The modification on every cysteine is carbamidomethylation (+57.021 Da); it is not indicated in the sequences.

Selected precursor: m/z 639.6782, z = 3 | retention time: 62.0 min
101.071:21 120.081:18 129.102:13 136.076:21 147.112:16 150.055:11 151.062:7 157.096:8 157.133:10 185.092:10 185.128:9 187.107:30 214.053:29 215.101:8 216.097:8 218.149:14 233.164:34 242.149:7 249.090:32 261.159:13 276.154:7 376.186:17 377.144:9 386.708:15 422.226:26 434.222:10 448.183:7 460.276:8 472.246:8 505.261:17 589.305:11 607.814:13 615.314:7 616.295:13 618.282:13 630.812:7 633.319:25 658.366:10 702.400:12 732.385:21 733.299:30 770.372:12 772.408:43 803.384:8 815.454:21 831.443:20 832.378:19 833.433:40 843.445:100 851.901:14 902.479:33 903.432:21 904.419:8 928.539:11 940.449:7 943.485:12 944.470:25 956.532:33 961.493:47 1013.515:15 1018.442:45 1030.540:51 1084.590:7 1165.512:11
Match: RPIYAGNAIQTVQATDAK (confidence 99%)
Monoisotopic mass: 1916.0116 Da
Intensity explained: 50%
Cleavages seen: 11 of 17
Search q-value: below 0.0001
Observed mass: 1916.013 Da
Order not shown by the fragments: R1-G6, T15-D16
Annotation: {"imm. Q": 101.071, "y1-H2O": 129.102, "imm. Y": 136.076, "y1": 147.112, "internal AI-CO": 157.133, "internal AI": 185.128, "y2": 218.149, "internal IQ": 242.149, "b7++": 386.708, "b8++": 422.226, "y4": 434.222, "y9-H2O++": 472.246, "y5": 505.261, "y6-H2O": 615.314, "y6-NH3": 616.295, "y6": 633.319, "b6": 658.366, "y7": 732.385, "b7": 772.408, "a8": 815.454, "y8": 833.433, "b8": 843.445, "a9": 928.539, "y9-H2O": 943.485, "y9-NH3": 944.470, "b9": 956.532, "y9": 961.493, "b10": 1084.590}
Probable co-eluting peptide: TM(ox)QAELEALEK [z=2] - b2 249.090, y2 276.154, b4 448.183, y4 460.276, y6 702.400, y7 831.443, y8 902.479, y9 1030.540

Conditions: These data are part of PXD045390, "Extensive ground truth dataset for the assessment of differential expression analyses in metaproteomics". The proteins had been digested by trypsin. Precursors were fragmented using HCD; instrument: Orbitrap Exploris 480.